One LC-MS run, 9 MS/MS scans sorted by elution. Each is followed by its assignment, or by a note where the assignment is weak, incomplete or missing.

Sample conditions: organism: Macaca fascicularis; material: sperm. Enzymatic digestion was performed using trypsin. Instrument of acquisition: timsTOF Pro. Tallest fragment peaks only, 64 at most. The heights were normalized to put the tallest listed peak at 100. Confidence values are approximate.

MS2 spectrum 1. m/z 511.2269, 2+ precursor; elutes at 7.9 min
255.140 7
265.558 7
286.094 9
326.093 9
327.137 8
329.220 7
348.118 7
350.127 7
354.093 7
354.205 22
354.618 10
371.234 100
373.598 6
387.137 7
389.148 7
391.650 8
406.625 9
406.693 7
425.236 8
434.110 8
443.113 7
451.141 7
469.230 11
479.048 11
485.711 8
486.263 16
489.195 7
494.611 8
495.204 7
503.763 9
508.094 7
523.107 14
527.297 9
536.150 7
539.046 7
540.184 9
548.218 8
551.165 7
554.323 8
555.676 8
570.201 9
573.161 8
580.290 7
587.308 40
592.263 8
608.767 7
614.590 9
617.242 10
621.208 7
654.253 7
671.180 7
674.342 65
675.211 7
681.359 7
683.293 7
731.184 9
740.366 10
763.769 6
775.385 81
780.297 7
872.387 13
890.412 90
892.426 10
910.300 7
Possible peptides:
1) MDTSTDPVR [99%]
What each peak is: 371.234: y_3, 486.263: y_4, 587.308: y_5, 674.342: y_6, 775.385: y_7, 890.412: y_8, 348.118: b_3, 354.205: y_3-NH3, 469.230: y_4-NH3

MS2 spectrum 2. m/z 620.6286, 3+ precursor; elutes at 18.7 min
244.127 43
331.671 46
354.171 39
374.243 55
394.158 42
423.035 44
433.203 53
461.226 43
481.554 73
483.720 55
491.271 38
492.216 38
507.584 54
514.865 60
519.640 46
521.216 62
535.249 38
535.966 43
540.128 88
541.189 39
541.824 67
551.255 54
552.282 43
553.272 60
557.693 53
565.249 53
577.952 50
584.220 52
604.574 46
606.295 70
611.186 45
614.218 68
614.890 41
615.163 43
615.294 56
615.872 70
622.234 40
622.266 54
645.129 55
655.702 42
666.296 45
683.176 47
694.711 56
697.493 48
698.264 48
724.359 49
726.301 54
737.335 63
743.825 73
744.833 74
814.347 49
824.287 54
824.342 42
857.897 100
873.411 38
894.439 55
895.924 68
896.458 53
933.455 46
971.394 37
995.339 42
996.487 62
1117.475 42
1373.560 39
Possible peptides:
1) AGDKPHMQTYEIDLNK [90%]
What each peak is: 374.243: y_3, 894.439: y_7, 606.295: b_6, 737.335: b_7, 433.203: b_8++, 483.720: b_9++, 565.249: b_10++, 743.825: b_13++, 244.127: y_2-NH3, 553.272: y_9-H2O++, 857.897: y_14-NH3++, 354.171: b_4-H2O, 394.158: internal TYE, 521.216: internal YEID

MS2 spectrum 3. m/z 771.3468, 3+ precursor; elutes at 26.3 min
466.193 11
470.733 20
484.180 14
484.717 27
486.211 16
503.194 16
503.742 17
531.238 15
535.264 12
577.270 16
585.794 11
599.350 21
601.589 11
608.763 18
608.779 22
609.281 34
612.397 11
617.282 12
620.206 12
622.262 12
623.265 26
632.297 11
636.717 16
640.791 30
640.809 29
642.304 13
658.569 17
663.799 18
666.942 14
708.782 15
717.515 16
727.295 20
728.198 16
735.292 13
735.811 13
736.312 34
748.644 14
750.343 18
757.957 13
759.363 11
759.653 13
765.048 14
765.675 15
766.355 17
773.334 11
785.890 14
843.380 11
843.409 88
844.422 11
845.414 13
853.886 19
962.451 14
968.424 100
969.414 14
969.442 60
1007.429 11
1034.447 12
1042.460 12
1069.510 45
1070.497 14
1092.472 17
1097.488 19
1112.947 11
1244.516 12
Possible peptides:
1) LDTLRDEPEM[+15.9949]QPTYEMAEK [90%]
What each peak is: 968.424: y_8, 484.717: y_8++, 622.262: y_10++, 1042.460: y_17++, 599.350: b_5, 843.409: b_7, 470.733: b_8++, 1069.510: b_9, 535.264: b_9++, 608.779: b_10++, 663.799: b_11-H2O++, 765.675: precursor-NH3+++

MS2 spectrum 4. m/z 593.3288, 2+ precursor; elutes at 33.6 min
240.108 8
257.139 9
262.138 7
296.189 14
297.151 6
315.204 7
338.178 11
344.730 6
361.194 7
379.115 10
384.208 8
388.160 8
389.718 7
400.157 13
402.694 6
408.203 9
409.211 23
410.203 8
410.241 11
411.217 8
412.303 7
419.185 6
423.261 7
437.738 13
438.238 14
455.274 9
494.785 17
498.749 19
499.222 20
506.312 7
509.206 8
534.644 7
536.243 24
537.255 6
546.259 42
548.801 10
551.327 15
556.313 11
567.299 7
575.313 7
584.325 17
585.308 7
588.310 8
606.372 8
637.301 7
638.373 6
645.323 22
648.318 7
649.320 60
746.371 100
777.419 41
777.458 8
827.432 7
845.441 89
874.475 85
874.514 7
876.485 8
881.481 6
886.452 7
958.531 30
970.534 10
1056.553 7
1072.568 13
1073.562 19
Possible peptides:
1) LNLVTVHFDK [99%]
What each peak is: 262.138: y_2, 409.211: y_3, 546.259: y_4, 645.323: y_5, 746.371: y_6, 845.441: y_7, 958.531: y_8, 1072.568: y_9, 777.458: b_7, 827.432: y_7-H2O, 423.261: b_4-NH3, 584.325: precursor-H2O++, 338.178: internal TVH, 400.157: internal HFD, 499.222: internal VHFD

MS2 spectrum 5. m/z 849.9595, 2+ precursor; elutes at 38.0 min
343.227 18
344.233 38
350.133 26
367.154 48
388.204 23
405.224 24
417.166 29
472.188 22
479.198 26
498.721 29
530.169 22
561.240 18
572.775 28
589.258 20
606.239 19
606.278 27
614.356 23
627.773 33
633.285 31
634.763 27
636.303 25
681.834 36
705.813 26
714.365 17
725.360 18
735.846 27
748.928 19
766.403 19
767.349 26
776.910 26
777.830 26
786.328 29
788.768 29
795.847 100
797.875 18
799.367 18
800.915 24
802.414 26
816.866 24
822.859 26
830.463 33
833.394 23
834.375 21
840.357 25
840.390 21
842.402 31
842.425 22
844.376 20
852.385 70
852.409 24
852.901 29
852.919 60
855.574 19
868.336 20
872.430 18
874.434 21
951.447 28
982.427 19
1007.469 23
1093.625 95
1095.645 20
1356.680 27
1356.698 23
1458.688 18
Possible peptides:
1) SDFQKPAC[+57.0215]PLVLPVK [90%]
What each peak is: 343.227: y_3, 1093.625: y_10, 748.928: y_13++, 350.133: b_3, 606.278: b_5, 572.775: b_10++, 1356.698: b_12, 776.910: b_14++, 589.258: b_5-NH3

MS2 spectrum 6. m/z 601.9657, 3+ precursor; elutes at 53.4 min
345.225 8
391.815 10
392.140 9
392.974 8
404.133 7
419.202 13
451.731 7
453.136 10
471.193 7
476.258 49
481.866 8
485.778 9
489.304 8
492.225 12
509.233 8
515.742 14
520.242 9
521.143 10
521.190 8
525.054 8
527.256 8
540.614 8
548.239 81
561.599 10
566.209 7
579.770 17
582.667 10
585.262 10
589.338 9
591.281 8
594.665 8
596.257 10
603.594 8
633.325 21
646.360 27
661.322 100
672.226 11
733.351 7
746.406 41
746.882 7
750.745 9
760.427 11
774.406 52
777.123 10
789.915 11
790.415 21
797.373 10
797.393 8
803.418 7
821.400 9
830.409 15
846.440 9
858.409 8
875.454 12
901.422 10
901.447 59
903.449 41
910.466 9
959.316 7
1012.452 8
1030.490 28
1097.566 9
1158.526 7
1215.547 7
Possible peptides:
1) LMEELEREQQSKQR [35%]
What each peak is: 646.360: y_5, 774.406: y_6, 903.449: y_7, 901.447: b_7, 1030.490: b_8, 515.742: b_8++, 1158.526: b_9, 579.770: b_9++, 1012.452: b_8-H2O

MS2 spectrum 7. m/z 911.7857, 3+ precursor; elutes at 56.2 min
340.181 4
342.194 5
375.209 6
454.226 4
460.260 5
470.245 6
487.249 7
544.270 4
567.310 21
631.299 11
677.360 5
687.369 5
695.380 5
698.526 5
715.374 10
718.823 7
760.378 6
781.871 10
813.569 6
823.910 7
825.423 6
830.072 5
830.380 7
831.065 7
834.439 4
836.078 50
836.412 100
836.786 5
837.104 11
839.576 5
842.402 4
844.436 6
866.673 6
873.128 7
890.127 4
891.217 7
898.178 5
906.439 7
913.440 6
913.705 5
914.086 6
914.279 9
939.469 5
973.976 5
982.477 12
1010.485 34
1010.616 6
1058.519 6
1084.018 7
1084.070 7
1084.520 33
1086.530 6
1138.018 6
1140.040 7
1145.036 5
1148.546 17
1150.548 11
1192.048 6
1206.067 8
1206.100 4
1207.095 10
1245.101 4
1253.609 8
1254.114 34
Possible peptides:
1) GGIPLEFGSQTPWTTGYVFHGKPEK [90%]
What each peak is: 695.380: y_6, 823.910: y_14++, 1010.485: y_18++, 1084.018: y_19++, 1148.546: y_20++, 1253.609: y_22++, 836.078: y_22+++, 567.310: b_6, 677.360: y_6-H2O, 825.423: y_7-NH3, 544.270: y_9-NH3++, 1140.040: y_20-NH3++, 1245.101: y_22-NH3++, 836.412: y_22+++ isotope

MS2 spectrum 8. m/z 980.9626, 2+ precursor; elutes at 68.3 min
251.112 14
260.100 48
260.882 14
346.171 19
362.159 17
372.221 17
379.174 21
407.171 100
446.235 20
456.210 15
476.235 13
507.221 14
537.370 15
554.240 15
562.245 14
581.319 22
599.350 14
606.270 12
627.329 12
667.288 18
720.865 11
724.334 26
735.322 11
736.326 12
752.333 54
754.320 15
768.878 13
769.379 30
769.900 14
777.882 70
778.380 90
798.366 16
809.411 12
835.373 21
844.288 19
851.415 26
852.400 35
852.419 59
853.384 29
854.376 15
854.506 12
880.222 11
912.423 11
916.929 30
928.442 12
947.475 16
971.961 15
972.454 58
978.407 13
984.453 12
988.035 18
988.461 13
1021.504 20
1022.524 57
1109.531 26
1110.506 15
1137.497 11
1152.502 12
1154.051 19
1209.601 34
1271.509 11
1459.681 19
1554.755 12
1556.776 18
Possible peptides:
1) GAMFPTFTSPDDLYTGIK [90%]
What each peak is: 581.319: y_5, 1021.504: y_9, 1209.601: y_11, 1554.755: y_14, 777.882: y_14++, 851.415: y_15++, 916.929: y_16++, 260.100: b_3, 407.171: b_4, 752.333: b_7, 853.384: b_8, 1152.502: b_11, 768.878: y_14-H2O++, 769.379: y_14-NH3++, 835.373: b_8-H2O, 379.174: a_4, 971.961: precursor-H2O++, 972.454: precursor-NH3++, 346.171: internal FPT, 778.380: y_14++ isotope

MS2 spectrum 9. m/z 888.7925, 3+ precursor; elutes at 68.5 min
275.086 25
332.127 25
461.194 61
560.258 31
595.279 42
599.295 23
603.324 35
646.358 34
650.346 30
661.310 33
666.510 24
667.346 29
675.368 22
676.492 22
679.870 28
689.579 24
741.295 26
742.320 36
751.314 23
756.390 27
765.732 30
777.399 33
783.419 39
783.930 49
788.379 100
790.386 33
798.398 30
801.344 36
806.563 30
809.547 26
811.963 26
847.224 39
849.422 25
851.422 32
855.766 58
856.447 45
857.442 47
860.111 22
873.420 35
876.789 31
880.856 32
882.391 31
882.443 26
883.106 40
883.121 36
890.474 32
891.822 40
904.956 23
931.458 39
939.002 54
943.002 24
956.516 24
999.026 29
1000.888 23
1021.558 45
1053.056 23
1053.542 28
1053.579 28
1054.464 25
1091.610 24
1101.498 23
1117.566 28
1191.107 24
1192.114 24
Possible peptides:
1) VPSFELDPDVPLQASLVHTTETIR [90%]
What each peak is: 857.442: y_7, 956.516: y_8, 783.419: y_14++, 890.474: y_16++, 939.002: y_17++, 1053.056: y_19++, 1117.566: y_20++, 1191.107: y_21++, 855.766: y_23+++, 560.258: b_5, 788.379: b_7, 883.121: precursor-NH3+++